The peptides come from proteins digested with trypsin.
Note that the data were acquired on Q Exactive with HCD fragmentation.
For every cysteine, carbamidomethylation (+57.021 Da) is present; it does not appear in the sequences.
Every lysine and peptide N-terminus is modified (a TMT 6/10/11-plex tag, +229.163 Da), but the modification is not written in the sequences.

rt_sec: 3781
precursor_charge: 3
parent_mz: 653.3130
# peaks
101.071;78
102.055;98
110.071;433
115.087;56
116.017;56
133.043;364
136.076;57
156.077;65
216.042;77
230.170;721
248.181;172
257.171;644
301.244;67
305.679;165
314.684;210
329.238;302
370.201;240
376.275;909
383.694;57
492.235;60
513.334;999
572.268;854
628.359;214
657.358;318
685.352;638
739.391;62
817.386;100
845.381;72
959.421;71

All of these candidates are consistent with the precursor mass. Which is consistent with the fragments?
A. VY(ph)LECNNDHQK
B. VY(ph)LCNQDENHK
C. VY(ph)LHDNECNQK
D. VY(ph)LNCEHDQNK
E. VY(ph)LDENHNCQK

B

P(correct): 99%
Annotation:
y1 376.275
y2 513.334
y2 2+ 257.171
b1 329.238
b2 572.268
b3 685.352
b4 845.381
b5 959.421
y3-NH3 2+ 305.679
y4-NH3 739.391
y4-NH3 2+ 370.201
a1 301.244
a3 657.358
a4 817.386
immonium Q 101.071
immonium E 102.055
immonium H 110.071
immonium C(cam) 133.043
immonium Y 136.076
immonium Y(ph) 216.042
whole tag 230.170